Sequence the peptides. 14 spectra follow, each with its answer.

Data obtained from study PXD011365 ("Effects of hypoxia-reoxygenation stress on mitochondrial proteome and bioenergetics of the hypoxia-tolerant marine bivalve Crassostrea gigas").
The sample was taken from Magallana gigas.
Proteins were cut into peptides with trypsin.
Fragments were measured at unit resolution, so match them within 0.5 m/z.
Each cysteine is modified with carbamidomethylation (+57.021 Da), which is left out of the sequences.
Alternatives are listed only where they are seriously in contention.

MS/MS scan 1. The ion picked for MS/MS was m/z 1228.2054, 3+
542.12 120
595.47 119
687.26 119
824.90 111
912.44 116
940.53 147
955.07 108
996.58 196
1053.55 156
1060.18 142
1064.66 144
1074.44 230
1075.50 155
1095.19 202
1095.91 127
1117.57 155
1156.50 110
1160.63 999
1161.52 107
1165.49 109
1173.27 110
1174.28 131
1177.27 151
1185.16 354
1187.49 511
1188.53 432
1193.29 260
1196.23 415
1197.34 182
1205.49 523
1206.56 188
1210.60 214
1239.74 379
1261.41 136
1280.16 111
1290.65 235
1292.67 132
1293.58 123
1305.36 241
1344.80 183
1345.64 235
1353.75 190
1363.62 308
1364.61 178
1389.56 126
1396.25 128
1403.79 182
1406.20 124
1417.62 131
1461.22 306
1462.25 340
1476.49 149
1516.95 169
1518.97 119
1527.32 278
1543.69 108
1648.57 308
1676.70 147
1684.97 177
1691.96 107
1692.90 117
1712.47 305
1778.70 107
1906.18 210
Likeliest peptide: EAEETAMSQDISASQIDVEMNSQNPDESQKEEL
Probability correct: 0.90
Other contenders: none
Modifications: none
Precursor mass error: +4.4 ppm
Backbone bonds with an ion: 10 of 32
Labelled peaks: y12 = 1403.79, y14 = 1648.57, y14++ = 824.90, y17++ = 996.58, y20++ = 1160.63, y21++ = 1196.23, y22++ = 1239.74, y25++ = 1417.62, y26++ = 1461.22, b11 = 1205.49, b12 = 1292.67, b13 = 1363.62, b24++ = 1305.36, b28++ = 1518.97, b5-H2O = 542.12, b13-H2O = 1345.64, b25-H2O++ or y24-H2O++ = 1344.80, y24++ or b25++ = 1353.75, b11 13C = 1206.56, b12 13C = 1293.58, b13 13C = 1364.61

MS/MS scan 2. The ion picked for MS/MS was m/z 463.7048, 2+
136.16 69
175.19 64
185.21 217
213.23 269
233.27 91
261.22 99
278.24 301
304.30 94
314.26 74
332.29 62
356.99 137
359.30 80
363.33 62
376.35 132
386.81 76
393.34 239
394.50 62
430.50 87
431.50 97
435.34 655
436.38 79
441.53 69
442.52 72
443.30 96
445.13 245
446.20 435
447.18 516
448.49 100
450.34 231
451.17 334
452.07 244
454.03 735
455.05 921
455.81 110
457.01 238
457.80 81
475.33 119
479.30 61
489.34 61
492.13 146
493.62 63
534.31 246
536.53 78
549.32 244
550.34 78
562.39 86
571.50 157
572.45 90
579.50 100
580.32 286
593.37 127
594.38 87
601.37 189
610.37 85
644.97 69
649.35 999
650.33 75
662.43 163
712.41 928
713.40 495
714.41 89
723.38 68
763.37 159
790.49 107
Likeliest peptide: YNDVMER
Probability correct: 0.99
Other contenders: none
Modifications: none
Precursor mass error: -1.4 ppm
Backbone bonds with an ion: 6 of 6
Labelled peaks: y1 = 175.19, y2 = 304.30, y3 = 435.34, y4 = 534.31, y5 = 649.35, y6 = 763.37, b2 = 278.24, b3 = 393.34, b4 = 492.13, b2-NH3 = 261.22, p-H2O++ = 455.05, b3 13C = 394.50, y3 13C = 436.38, y5 13C = 650.33

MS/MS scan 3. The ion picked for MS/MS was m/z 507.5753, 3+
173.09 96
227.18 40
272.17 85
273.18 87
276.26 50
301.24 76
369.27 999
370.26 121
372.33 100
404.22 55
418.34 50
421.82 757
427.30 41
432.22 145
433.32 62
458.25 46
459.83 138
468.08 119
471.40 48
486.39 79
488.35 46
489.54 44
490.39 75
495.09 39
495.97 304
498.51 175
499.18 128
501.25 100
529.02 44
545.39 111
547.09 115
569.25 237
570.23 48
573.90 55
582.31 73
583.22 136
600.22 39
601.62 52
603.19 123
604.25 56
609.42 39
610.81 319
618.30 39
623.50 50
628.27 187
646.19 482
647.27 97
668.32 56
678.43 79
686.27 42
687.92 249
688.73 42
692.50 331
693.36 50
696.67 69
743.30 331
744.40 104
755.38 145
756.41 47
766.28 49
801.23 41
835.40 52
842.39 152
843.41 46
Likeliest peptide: HYGSSAYSVHGVEK
Probability correct: 0.99
Other contenders: none
Modifications: none
Precursor mass error: -1.0 ppm
Backbone bonds with an ion: 10 of 13
Labelled peaks: y2 = 276.26, y4 = 432.22, y5 = 569.25, y6 = 668.32, y7 = 755.38, y8++ = 459.83, y11++ = 582.31, y12++ = 610.81, y13++ = 692.50, b2 = 301.24, b6 = 603.19, b7 = 766.28, b10++ = 545.39, b12++ = 623.50, b13++ = 687.92, y7-H2O++ = 369.27, a2 = 273.18, y5 13C = 570.23, b6 13C = 604.25, y7 13C = 756.41

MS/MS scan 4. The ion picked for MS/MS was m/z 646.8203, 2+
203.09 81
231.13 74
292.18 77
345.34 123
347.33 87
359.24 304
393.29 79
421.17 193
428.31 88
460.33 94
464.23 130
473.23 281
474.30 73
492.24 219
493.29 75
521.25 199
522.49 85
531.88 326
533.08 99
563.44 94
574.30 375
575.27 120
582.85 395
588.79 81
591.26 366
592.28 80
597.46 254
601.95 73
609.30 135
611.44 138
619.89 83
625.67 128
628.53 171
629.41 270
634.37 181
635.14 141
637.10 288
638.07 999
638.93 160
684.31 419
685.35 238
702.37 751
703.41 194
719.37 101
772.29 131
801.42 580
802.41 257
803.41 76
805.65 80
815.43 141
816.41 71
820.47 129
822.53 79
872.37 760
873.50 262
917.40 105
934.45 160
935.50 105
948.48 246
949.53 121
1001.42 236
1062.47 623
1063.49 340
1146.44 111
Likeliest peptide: VMNFVQTNPDK
Probability correct: 0.99
Other contenders: none
Modifications: none
Precursor mass error: +2.3 ppm
Backbone bonds with an ion: 9 of 10
Source protein: Protein aidB (CGI_10017141, K1Q7J4)
Labelled peaks: y3 = 359.24, y4 = 473.23, y5 = 574.30, y6 = 702.37, y7 = 801.42, y8 = 948.48, y9 = 1062.47, y9++ = 531.88, y10++ = 597.46, b2 = 231.13, b4 = 492.24, b5 = 591.26, b6 = 719.37, b7 = 820.47, b8 = 934.45, b10 = 1146.44, b8-NH3 = 917.40, a2 = 203.09, a4 = 464.23, p-H2O++ = 638.07, b4 13C = 493.29, y5 13C = 575.27, b5 13C = 592.28, y6 13C = 703.41, b8 13C = 935.50, y8 13C = 949.53, y9 13C = 1063.49

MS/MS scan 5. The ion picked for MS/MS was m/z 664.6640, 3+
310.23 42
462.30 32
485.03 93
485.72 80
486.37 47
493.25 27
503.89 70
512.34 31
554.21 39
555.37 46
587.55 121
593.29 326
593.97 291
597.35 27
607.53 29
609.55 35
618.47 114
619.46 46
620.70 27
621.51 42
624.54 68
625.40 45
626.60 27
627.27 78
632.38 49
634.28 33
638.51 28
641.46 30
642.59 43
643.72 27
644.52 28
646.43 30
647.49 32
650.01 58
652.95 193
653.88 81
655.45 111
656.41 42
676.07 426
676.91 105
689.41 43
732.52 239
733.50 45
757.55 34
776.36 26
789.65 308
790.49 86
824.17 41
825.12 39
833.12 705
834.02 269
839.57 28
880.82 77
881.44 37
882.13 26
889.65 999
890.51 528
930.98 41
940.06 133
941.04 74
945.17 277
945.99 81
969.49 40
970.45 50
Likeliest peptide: LTLSNIDQTSERGDGMVR
Probability correct: 0.99
Other contenders: none
Modifications: none
Precursor mass error: -2.0 ppm
Backbone bonds with an ion: 10 of 17
Labelled peaks: y4 = 462.30, y6 = 634.28, y9++ = 503.89, y11++ = 618.47, y12++ = 676.07, y13++ = 732.52, y14++ = 789.65, y15++ = 833.12, y16++ = 889.65, y17++ = 940.06, b3-H2O = 310.23, b9-H2O++ = 485.03

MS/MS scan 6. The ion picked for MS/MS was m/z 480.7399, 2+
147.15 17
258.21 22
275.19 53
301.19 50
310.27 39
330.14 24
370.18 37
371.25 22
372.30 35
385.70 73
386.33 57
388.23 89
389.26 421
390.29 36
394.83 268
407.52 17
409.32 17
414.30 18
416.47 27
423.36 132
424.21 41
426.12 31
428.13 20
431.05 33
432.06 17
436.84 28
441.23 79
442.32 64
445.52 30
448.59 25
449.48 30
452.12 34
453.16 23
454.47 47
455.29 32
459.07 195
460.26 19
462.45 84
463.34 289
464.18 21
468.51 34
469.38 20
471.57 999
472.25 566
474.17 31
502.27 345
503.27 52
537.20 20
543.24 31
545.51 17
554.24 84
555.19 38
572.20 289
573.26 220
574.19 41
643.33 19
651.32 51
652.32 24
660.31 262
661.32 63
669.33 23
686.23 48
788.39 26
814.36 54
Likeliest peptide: GDQSALNQK
Probability correct: 0.99
Other contenders: none
Modifications: none
Precursor mass error: -2.1 ppm
Backbone bonds with an ion: 7 of 8
Labelled peaks: y1 = 147.15, y2 = 275.19, y3 = 389.26, y4 = 502.27, y6 = 660.31, y7 = 788.39, y7++ = 394.83, b3 = 301.19, b4 = 388.23, b5 = 459.07, b6 = 572.20, b7 = 686.23, b8 = 814.36, y2-NH3 = 258.21, b4-H2O = 370.18, b5-H2O = 441.23, b6-H2O = 554.24, b7-NH3 = 669.33, p-H2O++ = 471.57, y3 13C = 390.29, b5 13C = 460.26, y4 13C = 503.27, y6 13C = 661.32

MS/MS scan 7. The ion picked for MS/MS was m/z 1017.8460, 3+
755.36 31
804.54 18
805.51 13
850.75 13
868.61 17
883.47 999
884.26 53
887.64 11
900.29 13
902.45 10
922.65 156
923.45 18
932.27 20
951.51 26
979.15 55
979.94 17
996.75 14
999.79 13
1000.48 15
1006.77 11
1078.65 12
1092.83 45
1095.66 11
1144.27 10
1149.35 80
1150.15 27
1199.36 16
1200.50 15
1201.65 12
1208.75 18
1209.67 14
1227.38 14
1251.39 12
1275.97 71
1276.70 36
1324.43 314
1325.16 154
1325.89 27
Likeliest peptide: EAGFPPGVINIIPGYGPTAGGAIASHMDVDK
Probability correct: 0.90
Other contenders: none
Modifications: none
Precursor mass error: -0.3 ppm
Backbone bonds with an ion: 7 of 30
Labelled peaks: y19++ = 922.65, y20++ = 979.15, y22++ = 1092.83, y23++ = 1149.35, y26++ = 1275.97, y27++ = 1324.43, y27+++ = 883.47, y29+++ = 951.51, b8 = 755.36

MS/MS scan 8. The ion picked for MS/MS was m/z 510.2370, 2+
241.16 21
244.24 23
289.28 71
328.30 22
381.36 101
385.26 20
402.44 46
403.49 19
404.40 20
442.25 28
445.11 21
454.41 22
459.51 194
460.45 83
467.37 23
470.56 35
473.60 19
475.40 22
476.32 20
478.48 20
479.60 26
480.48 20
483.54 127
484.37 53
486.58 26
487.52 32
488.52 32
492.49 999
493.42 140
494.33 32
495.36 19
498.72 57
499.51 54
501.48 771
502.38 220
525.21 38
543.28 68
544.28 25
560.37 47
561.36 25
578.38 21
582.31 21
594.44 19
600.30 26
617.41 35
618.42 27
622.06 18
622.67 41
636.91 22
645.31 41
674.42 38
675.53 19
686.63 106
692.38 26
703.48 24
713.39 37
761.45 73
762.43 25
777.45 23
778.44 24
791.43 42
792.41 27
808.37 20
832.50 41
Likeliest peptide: EESGGTGLNR
Probability correct: 0.90
Other contenders: none
Modifications: none
Precursor mass error: -8.3 ppm
Backbone bonds with an ion: 7 of 9
Labelled peaks: y2 = 289.28, y3 = 402.44, y4 = 459.51, y5 = 560.37, y6 = 617.41, y7 = 674.42, y8 = 761.45, y8++ = 381.36, b2-H2O = 241.16, b3-H2O = 328.30, b8-H2O = 713.39, p-H2O++ = 501.48, y4 13C = 460.45, y7 13C = 675.53, y8 13C = 762.43

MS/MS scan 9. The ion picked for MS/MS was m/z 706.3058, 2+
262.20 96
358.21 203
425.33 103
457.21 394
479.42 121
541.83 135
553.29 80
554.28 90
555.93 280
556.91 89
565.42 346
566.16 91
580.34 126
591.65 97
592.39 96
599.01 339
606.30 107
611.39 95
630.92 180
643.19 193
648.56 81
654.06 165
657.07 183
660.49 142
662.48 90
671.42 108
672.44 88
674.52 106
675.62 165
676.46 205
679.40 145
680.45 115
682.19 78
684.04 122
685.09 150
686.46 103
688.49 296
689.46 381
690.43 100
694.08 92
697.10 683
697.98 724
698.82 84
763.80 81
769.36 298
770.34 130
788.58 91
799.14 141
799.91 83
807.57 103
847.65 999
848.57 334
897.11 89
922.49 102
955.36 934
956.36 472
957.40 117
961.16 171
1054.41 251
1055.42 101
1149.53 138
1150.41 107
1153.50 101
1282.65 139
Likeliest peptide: DNQVWDTQYDK
Probability correct: 0.90
Other contenders: none
Modifications: none
Precursor mass error: -5.8 ppm
Backbone bonds with an ion: 6 of 10
Labelled peaks: y2 = 262.20, y3 = 425.33, y4 = 553.29, y6 = 769.36, y7 = 955.36, y8 = 1054.41, b3 = 358.21, b4 = 457.21, b5 = 643.19, p-H2O++ = 697.10, y6 13C = 770.34, y7 13C = 956.36, y8 13C = 1055.42

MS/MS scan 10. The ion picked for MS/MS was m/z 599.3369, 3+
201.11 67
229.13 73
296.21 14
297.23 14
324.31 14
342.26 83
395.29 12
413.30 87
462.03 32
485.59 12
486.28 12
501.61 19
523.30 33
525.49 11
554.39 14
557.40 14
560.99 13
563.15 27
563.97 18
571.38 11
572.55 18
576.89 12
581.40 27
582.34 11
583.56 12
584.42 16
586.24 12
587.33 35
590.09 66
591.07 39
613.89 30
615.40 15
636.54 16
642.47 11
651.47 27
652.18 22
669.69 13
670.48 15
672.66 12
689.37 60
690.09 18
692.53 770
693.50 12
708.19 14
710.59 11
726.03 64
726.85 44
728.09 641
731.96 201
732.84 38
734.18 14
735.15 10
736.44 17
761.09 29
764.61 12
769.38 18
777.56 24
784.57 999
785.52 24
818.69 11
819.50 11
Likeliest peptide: DLLAPITGITSVPSFHK
Probability correct: 0.90
Other contenders: none
Modifications: none
Precursor mass error: +0.5 ppm
Backbone bonds with an ion: 4 of 16
Labelled peaks: y11++ = 587.33, y13++ = 692.53, y14++ = 728.09, y15++ = 784.57, b2 = 229.13, b3 = 342.26, b4 = 413.30, a2 = 201.11

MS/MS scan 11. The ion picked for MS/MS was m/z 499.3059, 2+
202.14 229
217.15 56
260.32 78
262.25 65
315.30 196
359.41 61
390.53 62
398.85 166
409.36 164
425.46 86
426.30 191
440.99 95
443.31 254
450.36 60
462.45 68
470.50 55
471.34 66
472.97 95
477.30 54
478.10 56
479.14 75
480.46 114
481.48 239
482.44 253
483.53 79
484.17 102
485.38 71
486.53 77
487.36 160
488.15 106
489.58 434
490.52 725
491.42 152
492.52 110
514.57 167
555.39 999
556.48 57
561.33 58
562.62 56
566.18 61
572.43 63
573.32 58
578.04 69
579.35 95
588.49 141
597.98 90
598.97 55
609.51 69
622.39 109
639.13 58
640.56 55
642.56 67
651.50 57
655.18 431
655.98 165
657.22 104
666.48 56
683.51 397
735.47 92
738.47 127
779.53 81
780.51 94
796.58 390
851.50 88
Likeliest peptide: SNLQPVVLK
Probability correct: 0.99
Other contenders: none
Modifications: none
Precursor mass error: +0.5 ppm
Backbone bonds with an ion: 6 of 8
Labelled peaks: y2 = 260.32, y3 = 359.41, y5 = 555.39, y6 = 683.51, y7 = 796.58, y7++ = 398.85, b2 = 202.14, b3 = 315.30, b4 = 443.31, b7 = 738.47, b8 = 851.50, y6-NH3 = 666.48, y7-NH3 = 779.53, b4-NH3 = 426.30, b6-NH3 = 622.39, p-H2O++ = 490.52, y5 13C = 556.48

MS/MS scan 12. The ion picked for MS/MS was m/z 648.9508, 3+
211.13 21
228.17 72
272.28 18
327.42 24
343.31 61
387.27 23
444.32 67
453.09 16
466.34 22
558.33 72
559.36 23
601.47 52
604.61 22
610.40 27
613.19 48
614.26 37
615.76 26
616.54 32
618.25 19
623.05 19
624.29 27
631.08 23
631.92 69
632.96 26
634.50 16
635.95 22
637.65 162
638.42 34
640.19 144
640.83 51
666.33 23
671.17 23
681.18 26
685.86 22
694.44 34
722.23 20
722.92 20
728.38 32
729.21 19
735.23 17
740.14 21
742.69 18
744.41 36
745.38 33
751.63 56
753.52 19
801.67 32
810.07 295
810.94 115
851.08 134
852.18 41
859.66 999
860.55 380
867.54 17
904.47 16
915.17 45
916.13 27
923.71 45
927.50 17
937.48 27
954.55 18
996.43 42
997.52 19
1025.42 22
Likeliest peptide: VQVYDHGQNCWNGPDR
Probability correct: 0.99
Other contenders: none
Modifications: only the fixed ones
Precursor mass error: -1.4 ppm
Backbone bonds with an ion: 8 of 15
Labelled peaks: y3 = 387.27, y4 = 444.32, y5 = 558.33, y6 = 744.41, y12++ = 728.38, y13++ = 810.07, y14++ = 859.66, b2 = 228.17, b3 = 327.42, b8 = 927.50, b10++ = 601.47, b11++ = 694.44, b2-NH3 = 211.13, y5 13C = 559.36

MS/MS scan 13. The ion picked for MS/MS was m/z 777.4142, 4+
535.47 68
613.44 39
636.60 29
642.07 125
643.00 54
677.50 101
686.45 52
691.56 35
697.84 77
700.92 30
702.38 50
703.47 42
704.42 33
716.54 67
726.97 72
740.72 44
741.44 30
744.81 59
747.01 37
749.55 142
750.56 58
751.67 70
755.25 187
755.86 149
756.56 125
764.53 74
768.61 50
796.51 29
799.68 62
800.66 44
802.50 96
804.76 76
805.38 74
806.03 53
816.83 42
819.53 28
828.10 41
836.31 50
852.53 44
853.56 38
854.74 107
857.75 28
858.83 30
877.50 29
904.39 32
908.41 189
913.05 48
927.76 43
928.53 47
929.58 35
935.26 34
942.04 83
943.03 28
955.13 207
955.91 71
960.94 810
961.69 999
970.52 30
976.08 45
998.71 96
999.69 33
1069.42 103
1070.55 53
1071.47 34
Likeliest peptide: LLGTFQNIEHVFVVGVAGGVPHYTNFYK
Probability correct: 0.90
Other contenders: none
Modifications: none
Precursor mass error: +6.5 ppm
Backbone bonds with an ion: 6 of 27
Labelled peaks: y8 = 1069.42, y11++ = 642.07, y12++ = 677.50, y14++ = 755.25, y16++ = 854.74, y24+++ = 908.41, y26+++ or b19-H2O++ = 960.94, y27+++ or b9-H2O = 998.71, y8 13C = 1070.55

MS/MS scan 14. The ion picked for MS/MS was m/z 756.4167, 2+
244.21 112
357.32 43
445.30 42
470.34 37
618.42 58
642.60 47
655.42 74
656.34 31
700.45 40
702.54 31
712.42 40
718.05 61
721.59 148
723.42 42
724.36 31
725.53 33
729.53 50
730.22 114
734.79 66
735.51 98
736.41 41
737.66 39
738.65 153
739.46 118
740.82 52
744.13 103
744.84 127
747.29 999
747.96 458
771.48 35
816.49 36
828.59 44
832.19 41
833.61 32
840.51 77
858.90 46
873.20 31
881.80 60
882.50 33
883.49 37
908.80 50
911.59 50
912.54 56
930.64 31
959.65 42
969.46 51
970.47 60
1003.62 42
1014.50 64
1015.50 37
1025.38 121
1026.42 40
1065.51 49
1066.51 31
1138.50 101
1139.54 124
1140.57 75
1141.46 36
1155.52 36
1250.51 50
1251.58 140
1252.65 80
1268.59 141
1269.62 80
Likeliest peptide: QMINNAQEILIPK
Probability correct: 0.99
Other contenders: none
Modifications: none
Precursor mass error: +0.7 ppm
Backbone bonds with an ion: 8 of 12
Labelled peaks: y2 = 244.21, y3 = 357.32, y4 = 470.34, y6 = 712.42, y7 = 840.51, y8 = 911.59, y10 = 1139.54, y11 = 1252.65, b10 = 1155.52, b11 = 1268.59, b10-NH3 = 1138.50, b11-H2O = 1250.51, b11-NH3 = 1251.58, b9-NH3 or y9 = 1025.38, p-H2O++ = 747.29, y10 13C = 1140.57, b11 13C = 1269.62